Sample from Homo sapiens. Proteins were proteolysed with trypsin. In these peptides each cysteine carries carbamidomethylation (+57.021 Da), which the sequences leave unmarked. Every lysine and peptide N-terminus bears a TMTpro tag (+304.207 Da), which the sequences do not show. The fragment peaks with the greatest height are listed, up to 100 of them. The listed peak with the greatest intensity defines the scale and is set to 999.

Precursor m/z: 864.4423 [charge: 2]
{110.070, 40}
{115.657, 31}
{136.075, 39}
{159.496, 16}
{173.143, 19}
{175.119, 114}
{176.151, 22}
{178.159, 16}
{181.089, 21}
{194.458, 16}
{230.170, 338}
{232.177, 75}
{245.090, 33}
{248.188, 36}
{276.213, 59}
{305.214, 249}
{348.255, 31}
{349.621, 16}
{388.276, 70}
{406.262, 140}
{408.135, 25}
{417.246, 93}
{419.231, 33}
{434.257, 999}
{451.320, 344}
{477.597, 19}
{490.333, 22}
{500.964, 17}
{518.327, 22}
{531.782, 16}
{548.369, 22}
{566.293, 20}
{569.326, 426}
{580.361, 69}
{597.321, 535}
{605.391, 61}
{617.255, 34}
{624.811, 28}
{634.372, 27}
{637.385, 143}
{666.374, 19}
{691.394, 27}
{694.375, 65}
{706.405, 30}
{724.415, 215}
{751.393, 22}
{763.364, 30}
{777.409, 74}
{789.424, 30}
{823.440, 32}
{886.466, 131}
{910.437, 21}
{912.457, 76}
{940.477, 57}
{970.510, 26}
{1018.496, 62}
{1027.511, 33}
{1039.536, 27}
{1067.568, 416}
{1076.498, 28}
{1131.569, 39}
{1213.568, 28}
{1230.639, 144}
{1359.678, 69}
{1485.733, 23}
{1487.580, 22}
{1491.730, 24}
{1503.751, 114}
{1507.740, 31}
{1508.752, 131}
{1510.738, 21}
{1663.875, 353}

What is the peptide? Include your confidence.
  EYPM[Oxidation]YSGEK: secure, 99%

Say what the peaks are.
451.32 y1, 580.36 y2, 637.39 y3, 724.42 y4, 1131.57 y7, 566.29 y7++, 434.26 b1, 597.32 b2, 694.38 b3, 706.41 y4-H2O, 970.51 y6-CH4SO, 1067.57 y7-CH4SO, 1230.64 y8-CH4SO, 777.41 b4-CH4SO, 940.48 b5-CH4SO, 1027.51 b6-CH4SO, 1213.57 b8-CH4SO, 406.26 a1, 569.33 a2, 666.37 a3, 136.08 Imm-Y, 305.21 cleaved tag

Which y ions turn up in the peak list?
y1, y2, y3, y4 and y7.

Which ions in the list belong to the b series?
b1, b2 and b3.